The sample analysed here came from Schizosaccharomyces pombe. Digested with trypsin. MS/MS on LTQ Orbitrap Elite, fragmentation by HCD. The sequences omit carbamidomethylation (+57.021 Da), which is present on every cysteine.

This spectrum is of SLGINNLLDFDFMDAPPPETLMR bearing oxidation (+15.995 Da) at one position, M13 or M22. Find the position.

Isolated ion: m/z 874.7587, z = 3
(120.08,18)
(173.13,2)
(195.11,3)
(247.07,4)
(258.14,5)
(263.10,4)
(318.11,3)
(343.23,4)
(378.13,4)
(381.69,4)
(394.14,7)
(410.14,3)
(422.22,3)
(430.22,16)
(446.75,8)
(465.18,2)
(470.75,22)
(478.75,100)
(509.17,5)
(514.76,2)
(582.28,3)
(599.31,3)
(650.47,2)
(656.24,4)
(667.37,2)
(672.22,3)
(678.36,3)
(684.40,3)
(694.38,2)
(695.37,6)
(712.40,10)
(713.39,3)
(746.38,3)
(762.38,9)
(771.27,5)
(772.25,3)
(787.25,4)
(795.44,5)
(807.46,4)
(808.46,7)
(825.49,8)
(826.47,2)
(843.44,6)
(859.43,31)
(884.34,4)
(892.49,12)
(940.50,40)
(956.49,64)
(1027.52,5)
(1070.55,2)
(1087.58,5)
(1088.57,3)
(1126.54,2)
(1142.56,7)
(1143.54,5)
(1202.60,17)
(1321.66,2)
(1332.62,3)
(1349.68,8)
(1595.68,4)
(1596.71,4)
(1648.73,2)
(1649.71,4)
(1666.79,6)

The signal assigned to y8++ at 478.75, y7 at 859.43 and y8 at 956.49 is compatible with M22 and not with M13. The peptide is SLGINNLLDFDFMDAPPPETLM[Oxidation]R; the site is M22.

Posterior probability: 99%
Fragment matches:
120.08: immonium F
173.13: a2
195.11: int(PP)
247.07: int(MD)
258.14: b3
263.10: int(DF)
318.11: int(MDA)
378.13: int(DFD)
381.69: y6++
394.14: int(DFM)
430.22: y7++
446.75: y8-CH4SO++
465.18: int(FMDA)
478.75: y8++
509.17: int(DFMD)
582.28: b6-NH3
599.31: b6
694.38: b7-H2O
695.37: b7-NH3
712.40: b7
762.38: y6
795.44: y7-CH4SO
807.46: b8-H2O
808.46: b8-NH3
825.49: b8
859.43: y7
892.49: y8-CH4SO
940.50: b9
956.49: y8
1027.52: y9
1070.55: b10-NH3
1087.58: b10
1126.54: y19++
1142.56: y10
1202.60: b11
1349.68: b12
1666.79: b15